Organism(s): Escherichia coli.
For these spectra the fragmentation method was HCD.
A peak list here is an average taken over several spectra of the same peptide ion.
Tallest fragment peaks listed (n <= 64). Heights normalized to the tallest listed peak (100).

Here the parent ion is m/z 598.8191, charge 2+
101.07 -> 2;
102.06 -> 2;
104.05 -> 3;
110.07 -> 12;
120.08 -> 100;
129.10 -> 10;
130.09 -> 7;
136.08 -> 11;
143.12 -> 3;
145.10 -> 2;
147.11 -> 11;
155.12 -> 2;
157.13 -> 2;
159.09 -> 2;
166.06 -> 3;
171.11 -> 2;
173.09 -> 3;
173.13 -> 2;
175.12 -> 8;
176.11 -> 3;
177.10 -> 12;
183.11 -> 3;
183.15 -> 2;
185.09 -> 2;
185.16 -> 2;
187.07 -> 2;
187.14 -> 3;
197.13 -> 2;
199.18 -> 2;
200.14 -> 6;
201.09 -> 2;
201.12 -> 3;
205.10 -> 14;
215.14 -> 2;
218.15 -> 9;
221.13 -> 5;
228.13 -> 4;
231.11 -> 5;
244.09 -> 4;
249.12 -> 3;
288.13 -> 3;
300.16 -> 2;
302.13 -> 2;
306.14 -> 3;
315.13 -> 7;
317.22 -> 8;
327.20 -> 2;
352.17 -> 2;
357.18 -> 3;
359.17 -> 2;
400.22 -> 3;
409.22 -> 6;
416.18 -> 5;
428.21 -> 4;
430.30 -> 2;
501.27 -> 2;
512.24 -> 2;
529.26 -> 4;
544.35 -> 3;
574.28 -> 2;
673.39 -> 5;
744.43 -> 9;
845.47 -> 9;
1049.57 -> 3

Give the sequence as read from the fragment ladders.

The precursor ion at m/z 598.8191 carries charge 2+, so its neutral mass is 1195.624 Da.

Starting from water plus a proton (19.018), the y series reads from the C-terminus:
y1 147.11: +128.09 = K
y2 218.15: +71.04 = A
y3 317.22: +99.07 = V
y4 430.30: +113.08 = L/I
y5 544.35: +114.05 = N
y6 673.39: +129.04 = E
y7 744.43: +71.04 = A
y8 845.47: +101.04 = T
y10 1049.57: +204.10 = a gap consistent with F + G
Beyond the last y ion, up to the whole peptide (MH+): 147.06 = F

b series from the N-terminal end, starting value H+ (1.007):
b2 205.10: +204.09 = a gap consistent with F + G
b3 352.17: +147.07 = F

Across the two ladders, b 205.10 to the complement of y 1049.57: 57.03 = G

The match is the peptide FGFTAENIVAK. Its calculated mass is 1195.624 Da. Telling L from I takes more than these masses.

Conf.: 99%
Ion assignments:
147.11 y1
218.15 y2
317.22 y3
430.30 y4
544.35 y5
673.39 y6
744.43 y7
845.47 y8
1049.57 y10
205.10 b2
352.17 b3
129.10 y1-H2O
130.09 y1-NH3
200.14 y2-H2O
201.12 y2-NH3
177.10 a2
143.12 int. VA-CO
145.10 int. TA-CO
171.11 int. VA
173.09 int. TA
201.09 int. AE
221.13 int. FT-CO
228.13 int. NI
231.11 int. FT-H2O
244.09 int. EN
249.12 int. FT
288.13 int. GFT-H2O
302.13 int. TAE
306.14 int. GFT
315.13 int. AEN
327.20 int. NIV
357.18 int. ENI
416.18 int. TAEN
428.21 int. AENI
102.06 E immonium
120.08 F immonium